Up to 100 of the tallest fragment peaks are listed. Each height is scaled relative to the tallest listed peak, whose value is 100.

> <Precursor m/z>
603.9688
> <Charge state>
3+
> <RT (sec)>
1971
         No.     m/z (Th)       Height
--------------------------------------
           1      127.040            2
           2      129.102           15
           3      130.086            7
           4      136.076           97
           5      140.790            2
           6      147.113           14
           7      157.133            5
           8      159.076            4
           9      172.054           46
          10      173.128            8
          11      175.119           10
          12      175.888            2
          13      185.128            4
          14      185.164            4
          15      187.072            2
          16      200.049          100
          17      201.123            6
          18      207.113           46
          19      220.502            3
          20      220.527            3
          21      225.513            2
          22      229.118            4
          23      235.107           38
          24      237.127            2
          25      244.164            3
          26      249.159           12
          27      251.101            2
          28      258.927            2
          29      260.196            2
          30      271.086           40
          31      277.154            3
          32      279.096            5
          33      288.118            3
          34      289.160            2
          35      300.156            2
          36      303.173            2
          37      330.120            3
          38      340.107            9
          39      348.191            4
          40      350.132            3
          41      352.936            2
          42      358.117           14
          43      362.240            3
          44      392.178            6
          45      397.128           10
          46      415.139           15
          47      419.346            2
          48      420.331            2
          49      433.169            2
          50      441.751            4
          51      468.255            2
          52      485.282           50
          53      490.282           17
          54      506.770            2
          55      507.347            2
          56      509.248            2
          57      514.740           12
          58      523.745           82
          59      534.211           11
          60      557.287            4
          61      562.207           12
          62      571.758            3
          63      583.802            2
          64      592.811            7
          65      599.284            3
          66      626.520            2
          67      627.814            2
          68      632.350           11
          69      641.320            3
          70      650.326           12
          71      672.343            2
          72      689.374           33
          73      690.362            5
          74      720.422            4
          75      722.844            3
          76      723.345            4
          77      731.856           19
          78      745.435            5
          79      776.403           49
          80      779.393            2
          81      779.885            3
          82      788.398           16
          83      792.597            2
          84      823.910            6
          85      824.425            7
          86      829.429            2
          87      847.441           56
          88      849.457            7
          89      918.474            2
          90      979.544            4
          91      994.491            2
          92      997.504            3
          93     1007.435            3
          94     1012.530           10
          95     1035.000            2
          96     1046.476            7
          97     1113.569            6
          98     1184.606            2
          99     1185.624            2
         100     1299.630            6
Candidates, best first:
1. YALYDATYETKESKK | very high
Chemical formula: C82H124N18O28 | Calculated mass: 1808.8832 Da | Explained intensity: 32% | Precursor neutral mass: 1808.885 Da
Peaks accounted for: {"129.102": "y1-18", "130.086": "y1-17", "136.076": "imm Y", "147.113": "y1", "207.113": "a2", "235.107": "b2", "288.118": "internal DAT", "348.191": "b3", "350.132": "internal YDA", "362.240": "y3", "392.178": "internal LYD", "506.770": "y8^2+", "557.287": "y9^2+", "583.802": "y10-18^2+", "592.811": "y10^2+", "641.320": "y11-18^2+", "650.326": "y11^2+", "720.422": "y6", "722.844": "y12-18^2+", "723.345": "y12-17^2+", "731.856": "y12^2+", "779.393": "y13-18^2+", "779.885": "y13-17^2+", "788.398": "y13^2+", "823.910": "y14^2+", "849.457": "y7", "1012.530": "y8", "1113.569": "y9", "1184.606": "y10", "1299.630": "y11"}

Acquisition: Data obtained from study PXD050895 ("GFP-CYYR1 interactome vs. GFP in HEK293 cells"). In terms of species, the sample is from Homo sapiens. Experimental condition: strain: HEK293; material: cell lysate; extract: GFP-Trap affinity pull-down. The digest was prepared with trypsin. Spectra were acquired by HCD fragmentation; the instrument was Q Exactive HF-X.